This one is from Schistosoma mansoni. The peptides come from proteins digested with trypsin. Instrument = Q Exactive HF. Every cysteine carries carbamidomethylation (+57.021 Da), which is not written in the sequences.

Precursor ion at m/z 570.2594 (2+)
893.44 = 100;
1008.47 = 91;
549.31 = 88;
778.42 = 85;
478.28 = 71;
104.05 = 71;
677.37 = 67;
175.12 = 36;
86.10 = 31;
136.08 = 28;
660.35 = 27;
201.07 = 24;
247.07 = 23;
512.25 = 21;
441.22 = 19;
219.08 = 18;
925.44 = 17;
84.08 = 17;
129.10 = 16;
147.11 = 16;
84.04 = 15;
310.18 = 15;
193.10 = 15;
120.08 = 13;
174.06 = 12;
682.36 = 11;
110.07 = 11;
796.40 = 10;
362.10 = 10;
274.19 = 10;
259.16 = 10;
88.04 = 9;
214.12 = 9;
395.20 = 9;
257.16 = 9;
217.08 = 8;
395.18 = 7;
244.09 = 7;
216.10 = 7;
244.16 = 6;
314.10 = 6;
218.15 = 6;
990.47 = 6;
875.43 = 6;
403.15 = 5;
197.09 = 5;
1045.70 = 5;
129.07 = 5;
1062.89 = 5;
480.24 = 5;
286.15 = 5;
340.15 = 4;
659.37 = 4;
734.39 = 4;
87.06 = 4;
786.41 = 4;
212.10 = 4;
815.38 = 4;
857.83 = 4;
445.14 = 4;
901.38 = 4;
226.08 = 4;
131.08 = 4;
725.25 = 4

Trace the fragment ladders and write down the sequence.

Precursor at m/z 570.2594 and 2+, hence neutral mass 1138.504 Da.

Beginning at water plus a proton (19.018), read the y ions from the C-terminus:
y1 175.12: +156.10 = R
y2 274.19: +99.07 = V
y4 478.28: +204.09 = perhaps F + G (order unknown)
y5 549.31: +71.03 = A
y6 677.37: +128.06 = Q
y7 778.42: +101.05 = T
y8 893.44: +115.02 = D
y9 1008.47: +115.03 = D
From the final y ion to the whole peptide (MH+): 131.04 = M

The b ions, taken from the N-terminus, build up from a proton (1.007):
b2 247.07: +246.06 = perhaps D + M (order unknown)
b3 362.10: +115.03 = D

Result: MDDTQA(204.09 Da)VR, incomplete where a mass is shown.

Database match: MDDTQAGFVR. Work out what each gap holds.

The gap of 204.09 is GF, calculated 204.090.
Total: 1138.508 Da calculated, 1138.504 Da from the precursor.

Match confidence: 99%
Annotated peaks:
175.12,y1+ +R
274.19,y2+ +V
478.28,y4+ +GF
549.31,y5+ +A
677.37,y6+ +Q
778.42,y7+ +T
893.44,y8+ +D
1008.47,y9+ +D
247.07,b2+ +MD
362.10,b3+ +D
257.16,y2-NH3+
660.35,y6-NH3+
875.43,y8-H2O+
990.47,y9-H2O+
445.14,b4-H2O+
219.08,a2+
129.07,AG internal
217.08,DT internal
84.04,imm. Q-NH3
88.04,imm. D
104.05,imm. M
120.08,imm. F
Likely interfering peptide: VNENGIAMYK, charge 2, m/z 569.78; its peaks: y1+ 147.11, b2+ 214.12, y2+ 310.18, y3+ 441.22, y4+ 512.25, y6+ 682.36, y7+ 796.40, y8+ 925.44